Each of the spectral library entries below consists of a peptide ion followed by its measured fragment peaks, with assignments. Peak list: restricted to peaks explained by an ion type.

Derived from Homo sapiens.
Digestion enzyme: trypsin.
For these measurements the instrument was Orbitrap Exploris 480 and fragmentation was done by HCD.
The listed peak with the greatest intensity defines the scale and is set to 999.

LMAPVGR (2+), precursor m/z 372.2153
141.102  44 [internal-AP-CO]
157.109  15 [y1-H2O]
158.094  29 [y1-NH3]
169.097  72 [internal-AP]
169.133  922 [internal-PV-CO]
175.089  32 [internal-MA-CO]
175.118  149 [y1]
197.128  69 [internal-PV]
203.086  25 [internal-MA]
214.634  243 [y4++]
215.113  24 [y2-NH3]
217.137  727 [a2]
232.139  60 [y2]
245.131  293 [b2]
250.154  28 [y5++]
254.150  14 [internal-PVG]
316.169  17 [b3]
325.185  20 [internal-APVG]
331.210  66 [y3]
410.250  27 [y4-H2O]
411.235  87 [y4-NH3]
428.261  641 [y4]
482.277  52 [y5-NH3]
499.298  999 [y5]
630.337  336 [y6]
Assignment confidence: 0.99

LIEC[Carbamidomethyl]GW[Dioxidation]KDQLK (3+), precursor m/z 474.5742
129.102  865 [y1-H2O]
130.086  406 [y1-NH3]
133.043  125 [immonium C(cam)]
147.113  592 [y1]
159.092  49 [immonium W]
199.180  999 [a2]
227.175  134 [b2]
260.197  203 [y2]
370.247  86 [y3-H2O]
371.231  123 [y3-NH3]
372.187  39 [internal-KDQ]
388.257  122 [y3]
453.737  105 [y7++]
503.283  153 [y4]
525.234  134 [y8-NH3++]
533.754  502 [y8++]
589.269  476 [y9-H2O++]
598.275  421 [y9++]
631.375  112 [y5]
654.813  229 [y10++]
832.422  51 [y6-NH3]
849.457  40 [y6]
906.465  395 [y7]
1066.499  194 [y8]
1195.553  71 [y9]
Assignment confidence: 0.90